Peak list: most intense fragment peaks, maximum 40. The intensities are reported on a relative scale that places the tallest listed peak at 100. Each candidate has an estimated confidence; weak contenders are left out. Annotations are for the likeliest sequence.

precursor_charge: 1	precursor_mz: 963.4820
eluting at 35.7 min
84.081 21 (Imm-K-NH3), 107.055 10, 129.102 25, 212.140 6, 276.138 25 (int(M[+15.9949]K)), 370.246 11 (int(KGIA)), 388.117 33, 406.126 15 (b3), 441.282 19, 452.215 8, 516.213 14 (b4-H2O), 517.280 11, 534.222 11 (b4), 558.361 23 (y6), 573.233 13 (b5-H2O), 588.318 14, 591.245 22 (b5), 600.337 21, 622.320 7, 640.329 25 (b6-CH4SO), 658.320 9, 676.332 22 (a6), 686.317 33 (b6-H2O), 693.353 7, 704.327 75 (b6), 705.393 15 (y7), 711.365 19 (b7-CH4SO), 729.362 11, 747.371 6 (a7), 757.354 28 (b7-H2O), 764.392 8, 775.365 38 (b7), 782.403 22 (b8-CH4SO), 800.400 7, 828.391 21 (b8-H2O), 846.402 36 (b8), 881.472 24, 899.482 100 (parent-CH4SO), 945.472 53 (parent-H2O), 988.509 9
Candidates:
- EEM[+15.9949]KGIAAV: 0.99
Calculated mass: 962.4743 Da
Precursor error: +0.5 ppm
Matched intensity: 74%
Bonds covered: 7 of 8
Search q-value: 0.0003
Protein match: Acid ceramidase (ASAH1, Q13510)
Protein positions: 114-122
Protein's organism: Homo sapiens
Observed mass: 962.475 Da
Order not fixed by the main ion series: none

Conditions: The analysed material came from Homo sapiens. Digestion: none; peptides measured without protease treatment. Spectra were acquired by HCD fragmentation; the instrument was Q Exactive.